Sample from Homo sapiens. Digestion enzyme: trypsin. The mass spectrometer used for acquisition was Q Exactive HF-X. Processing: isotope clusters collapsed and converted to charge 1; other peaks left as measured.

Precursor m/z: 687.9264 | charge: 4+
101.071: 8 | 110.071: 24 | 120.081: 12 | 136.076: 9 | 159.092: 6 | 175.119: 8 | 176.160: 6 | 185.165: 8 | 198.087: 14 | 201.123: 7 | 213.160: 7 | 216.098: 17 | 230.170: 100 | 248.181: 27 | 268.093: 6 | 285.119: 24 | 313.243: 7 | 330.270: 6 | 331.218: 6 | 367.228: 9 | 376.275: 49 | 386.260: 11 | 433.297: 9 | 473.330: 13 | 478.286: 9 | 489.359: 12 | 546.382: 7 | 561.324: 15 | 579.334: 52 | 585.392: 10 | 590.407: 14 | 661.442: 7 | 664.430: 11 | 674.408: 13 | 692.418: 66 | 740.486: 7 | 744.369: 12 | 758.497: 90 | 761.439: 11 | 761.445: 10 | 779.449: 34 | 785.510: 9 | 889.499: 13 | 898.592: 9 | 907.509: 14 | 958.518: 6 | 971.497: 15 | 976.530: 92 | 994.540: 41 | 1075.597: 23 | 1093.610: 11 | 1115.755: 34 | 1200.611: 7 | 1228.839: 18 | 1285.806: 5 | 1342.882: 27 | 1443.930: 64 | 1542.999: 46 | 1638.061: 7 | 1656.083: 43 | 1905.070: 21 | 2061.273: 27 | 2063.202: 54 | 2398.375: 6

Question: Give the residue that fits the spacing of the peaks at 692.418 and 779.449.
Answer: The gap is 87.031, which matches serine (S), residue mass 87.032.

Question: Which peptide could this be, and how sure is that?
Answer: (+229.16)-TFTISQSVLVTNLK(+229.16)PATIK(+229.16)
Reliability: 99%

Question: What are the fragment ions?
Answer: 101.07 -> imm(Q), 120.08 -> imm(F), 185.17 -> internal-VL-28, 198.09 -> internal-SQ-18, 201.12 -> internal-IS, 213.16 -> internal-VL, 216.10 -> internal-SQ, 230.17 -> intact tag, 331.22 -> b1, 376.28 -> y1, 478.29 -> b2, 489.36 -> y2, 561.32 -> b3-18, 579.33 -> b3, 585.39 -> internal-NLK(+229.16), 590.41 -> y3, 661.44 -> y4, 674.41 -> b4-18, 692.42 -> b4, 740.49 -> y5-18, 758.50 -> y5, 761.44 -> b5-18, 779.45 -> b5, 889.50 -> b6-18, 907.51 -> b6, 976.53 -> b7-18, 994.54 -> b7, 1075.60 -> b8-18, 1093.61 -> b8, 1115.76 -> y6, 1228.84 -> y7, 1342.88 -> y8, 1443.93 -> y9, 1543.00 -> y10, 1638.06 -> y11-18, 1656.08 -> y11

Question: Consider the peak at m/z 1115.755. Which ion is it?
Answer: Ion: y6. m/z: 1115.755. Corresponds to the last 6 residues (KPATIK), charge 1+.